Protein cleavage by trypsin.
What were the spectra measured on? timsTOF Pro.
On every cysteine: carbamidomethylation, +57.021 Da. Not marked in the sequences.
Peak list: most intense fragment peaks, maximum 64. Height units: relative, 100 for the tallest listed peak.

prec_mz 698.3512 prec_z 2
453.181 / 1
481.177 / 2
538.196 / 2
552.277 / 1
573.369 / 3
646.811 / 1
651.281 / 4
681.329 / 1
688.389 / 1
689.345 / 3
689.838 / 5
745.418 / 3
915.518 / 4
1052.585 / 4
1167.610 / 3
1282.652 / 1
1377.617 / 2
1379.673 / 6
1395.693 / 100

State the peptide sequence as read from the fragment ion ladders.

Taking the precursor at m/z 698.3512 with its charge of 2+, we get a neutral mass of 1394.688 Da.

Take water plus a proton (19.018) as the start and read the y series from the C-terminus:
y 573.369: +554.351 = a stretch of undetermined residues
y 688.389: +115.020 = D
y 745.418: +57.029 = G
y 915.518: +170.100 = a gap consistent with A + V, or G + L/I
y 1052.585: +137.067 = H
y 1167.610: +115.025 = D
Between the last y ion and the whole peptide (MH+): 228.09 = a gap consistent with M + P, or N + N

We read the b series from the N-terminus, starting from a proton (1.007):
b 481.177: +480.170 = a stretch of undetermined residues
b 538.196: +57.019 = G
b 651.281: +113.085 = L/I

Reading, N- to C-terminus: <228.09>DHGLGD<554.351> (unresolved stretches are given as masses). Each L may be isoleucine.

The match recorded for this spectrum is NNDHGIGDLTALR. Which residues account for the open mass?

NN weighs 228.086, for the gap of 228.09.
LTALR weighs 554.354, for the gap of 554.351.
Peptide mass: 1394.690 Da (calculated).

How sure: firm
Ions assigned: 453.181 [a4]; 481.177 [b4]; 538.196 [b5]; 573.369 [y5]; 651.281 [b6]; 688.389 [y6]; 689.345 [prec-H2O(2+)]; 689.838 [prec-NH3(2+)]; 745.418 [y7]; 915.518 [y9]; 1052.585 [y10]; 1167.610 [y11]; 1395.693 [prec]